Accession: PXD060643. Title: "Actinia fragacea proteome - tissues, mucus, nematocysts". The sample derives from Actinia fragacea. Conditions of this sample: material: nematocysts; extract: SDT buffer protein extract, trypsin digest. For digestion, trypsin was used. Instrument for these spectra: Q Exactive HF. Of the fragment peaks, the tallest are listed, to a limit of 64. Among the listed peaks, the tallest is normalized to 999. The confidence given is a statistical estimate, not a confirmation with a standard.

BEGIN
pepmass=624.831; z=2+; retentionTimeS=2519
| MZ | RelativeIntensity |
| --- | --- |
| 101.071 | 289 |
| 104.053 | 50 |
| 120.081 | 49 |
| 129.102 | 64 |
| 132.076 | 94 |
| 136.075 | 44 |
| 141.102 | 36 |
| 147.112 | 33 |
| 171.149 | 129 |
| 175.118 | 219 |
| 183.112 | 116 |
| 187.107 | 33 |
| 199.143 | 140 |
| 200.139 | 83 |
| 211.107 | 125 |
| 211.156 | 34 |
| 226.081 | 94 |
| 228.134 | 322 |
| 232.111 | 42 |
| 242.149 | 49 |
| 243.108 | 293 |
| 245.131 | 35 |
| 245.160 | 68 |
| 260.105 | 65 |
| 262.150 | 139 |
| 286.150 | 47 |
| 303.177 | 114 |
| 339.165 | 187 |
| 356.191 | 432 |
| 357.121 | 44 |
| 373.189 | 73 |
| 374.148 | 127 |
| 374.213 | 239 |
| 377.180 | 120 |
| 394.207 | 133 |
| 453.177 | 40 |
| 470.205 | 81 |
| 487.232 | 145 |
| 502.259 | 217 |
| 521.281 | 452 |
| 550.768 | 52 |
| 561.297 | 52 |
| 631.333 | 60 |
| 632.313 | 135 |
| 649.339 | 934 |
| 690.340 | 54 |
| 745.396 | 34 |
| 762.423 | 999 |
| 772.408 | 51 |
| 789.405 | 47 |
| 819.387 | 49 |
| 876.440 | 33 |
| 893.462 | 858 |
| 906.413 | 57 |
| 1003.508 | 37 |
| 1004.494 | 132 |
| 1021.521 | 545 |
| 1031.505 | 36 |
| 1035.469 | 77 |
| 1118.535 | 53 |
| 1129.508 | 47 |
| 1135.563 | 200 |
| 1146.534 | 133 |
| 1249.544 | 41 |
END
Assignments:
- imm Q, 101.071
- imm M, 104.053
- imm F, 120.081
- y1, 175.118
- a2, 200.139
- b2-NH3, 211.107
- b2, 228.134
- internal QM-CO, 232.111
- internal IQ, 242.149
- internal NQ, 243.108
- internal MI, 245.131
- internal QM, 260.105
- y2-NH3, 286.150
- y2, 303.177
- b3-NH3, 339.165
- b3, 356.191
- internal QMI, 373.189
- internal NQM, 374.148
- y3, 374.213
- b4-NH3, 470.205
- b4, 487.232
- y4, 521.281
- y5-NH3, 632.313
- y5, 649.339
- y6-NH3, 745.396
- y6, 762.423
- y7-NH3, 876.440
- y7, 893.462
- y8-NH3, 1004.494
- y8, 1021.521
- y9-NH3, 1118.535
- y9, 1135.563
Ranked matches: {"INQMIQFAQR": "confident"}
Formula: C54H89N17O15S
Calculated mass: 1247.6445 Da
Share of listed intensity explained: 76%
Cleavages seen: 9 of 9
From protein: Spectrin beta chain (LOC116290061, A0A6P8HCV3)
Residues whose order the peaks leave open: none